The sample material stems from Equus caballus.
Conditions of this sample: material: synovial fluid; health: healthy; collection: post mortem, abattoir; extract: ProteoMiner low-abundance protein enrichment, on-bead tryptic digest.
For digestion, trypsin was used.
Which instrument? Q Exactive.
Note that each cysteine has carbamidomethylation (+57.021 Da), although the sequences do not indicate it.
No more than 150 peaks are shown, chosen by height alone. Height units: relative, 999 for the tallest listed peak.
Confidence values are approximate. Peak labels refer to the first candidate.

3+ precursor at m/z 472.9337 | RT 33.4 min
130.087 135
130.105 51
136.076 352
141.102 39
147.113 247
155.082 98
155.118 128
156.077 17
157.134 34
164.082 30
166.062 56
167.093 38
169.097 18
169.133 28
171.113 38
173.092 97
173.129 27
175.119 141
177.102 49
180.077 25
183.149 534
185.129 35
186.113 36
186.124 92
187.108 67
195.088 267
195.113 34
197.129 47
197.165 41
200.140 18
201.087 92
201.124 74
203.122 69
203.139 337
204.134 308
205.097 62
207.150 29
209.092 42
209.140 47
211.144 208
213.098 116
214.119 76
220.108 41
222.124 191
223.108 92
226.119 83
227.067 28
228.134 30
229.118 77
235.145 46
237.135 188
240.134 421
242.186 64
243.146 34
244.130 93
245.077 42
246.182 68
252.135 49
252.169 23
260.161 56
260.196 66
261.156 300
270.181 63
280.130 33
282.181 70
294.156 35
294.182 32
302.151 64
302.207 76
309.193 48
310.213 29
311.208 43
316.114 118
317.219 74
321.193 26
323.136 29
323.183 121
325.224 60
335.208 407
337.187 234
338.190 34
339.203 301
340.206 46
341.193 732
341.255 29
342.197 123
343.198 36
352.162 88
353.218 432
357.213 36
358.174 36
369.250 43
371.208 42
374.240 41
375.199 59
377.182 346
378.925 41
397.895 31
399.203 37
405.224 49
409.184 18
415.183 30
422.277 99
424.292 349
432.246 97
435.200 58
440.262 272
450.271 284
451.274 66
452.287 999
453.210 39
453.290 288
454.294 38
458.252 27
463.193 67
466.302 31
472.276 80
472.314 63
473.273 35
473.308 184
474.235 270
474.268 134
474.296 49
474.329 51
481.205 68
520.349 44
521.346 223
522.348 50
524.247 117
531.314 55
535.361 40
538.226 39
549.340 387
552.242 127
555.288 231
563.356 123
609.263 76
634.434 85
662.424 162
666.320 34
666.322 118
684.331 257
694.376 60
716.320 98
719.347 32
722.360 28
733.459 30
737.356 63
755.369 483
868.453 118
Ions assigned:
452.29 b4
341.19 y3
183.15 internal PL-CO
755.37 y7
353.22 b3
240.13 b2
335.21 b3-H2O
549.34 b5
424.29 a4
204.13 y2
453.29 b4 iso1
440.26 y4
195.09 internal HG
684.33 y6
147.11 y1
555.29 y5
521.35 a5
211.14 internal PL
222.12 b2-H2O
237.14 internal VH
662.42 b6
130.09 y1-NH3
342.20 y3 iso1
323.18 y3-H2O
316.11 internal AED
666.32 y6-H2O
868.45 y8
173.09 internal AE-CO
201.09 internal AE
223.11 b2-NH3
186.12 y2-H2O
352.16 internal DVH
282.18 internal PLA
481.21 internal EDVH
187.11 y2-NH3
242.19 internal KL
737.36 y7-H2O
325.22 a3
522.35 a5 iso1
197.13 internal VP
209.14 internal VH-CO
245.08 internal ED
454.29 b4 iso2
167.09 internal HG-CO
343.20 y3 iso2
185.13 internal LA
294.16 internal VHG
157.13 internal LA-CO
415.18 internal AEDV
733.46 b7
310.21 internal LVP
341.26 internal KLV
169.13 internal VP-CO
227.07 internal ED-H2O
409.18 internal DVHG
Peptide: (-17.03)-QKLVPLAEDVHGK, 99%
Bonds covered: 11 of 12
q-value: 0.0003
Source protein: Apolipoprotein A-IV (APOA4, F6RZ27)
Stretches of unproven order: Q1-K2